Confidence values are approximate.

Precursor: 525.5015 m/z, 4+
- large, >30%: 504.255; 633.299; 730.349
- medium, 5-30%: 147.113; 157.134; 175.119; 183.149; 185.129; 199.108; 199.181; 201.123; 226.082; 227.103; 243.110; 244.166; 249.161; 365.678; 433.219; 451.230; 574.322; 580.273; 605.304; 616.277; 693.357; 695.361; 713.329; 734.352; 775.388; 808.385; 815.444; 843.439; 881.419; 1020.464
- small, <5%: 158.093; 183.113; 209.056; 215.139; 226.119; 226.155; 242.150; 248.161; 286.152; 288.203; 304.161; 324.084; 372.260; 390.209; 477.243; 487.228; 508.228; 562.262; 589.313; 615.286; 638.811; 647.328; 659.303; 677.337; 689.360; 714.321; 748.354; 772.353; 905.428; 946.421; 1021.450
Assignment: LQKEM(ox)QDLSEFC(cam)SDKPK
How sure: good
Formula: C88H143N23O32S2
Share of listed intensity explained: 8%
Bonds covered: 7 of 16
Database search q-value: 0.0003
From protein: PAT complex subunit CCDC47 (Ccdc47, Q9D024)
Position in protein: 272-288
Protein's organism: Mus musculus
Precursor neutral mass: 2097.977 Da
Order not fixed by the main ion series: L1-Q2, K3-E10, S13-D14
Fragment assignments:
y1	147.113
y2-H2O	226.155
b2	242.150
y2	244.166
y3	372.260
y5	574.322
y6	734.352
y7	881.419

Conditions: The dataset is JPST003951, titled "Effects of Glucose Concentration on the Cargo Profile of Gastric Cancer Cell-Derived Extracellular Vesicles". The origin of the sample is Mus musculus. Digested with trypsin. The instrument used was Q Exactive.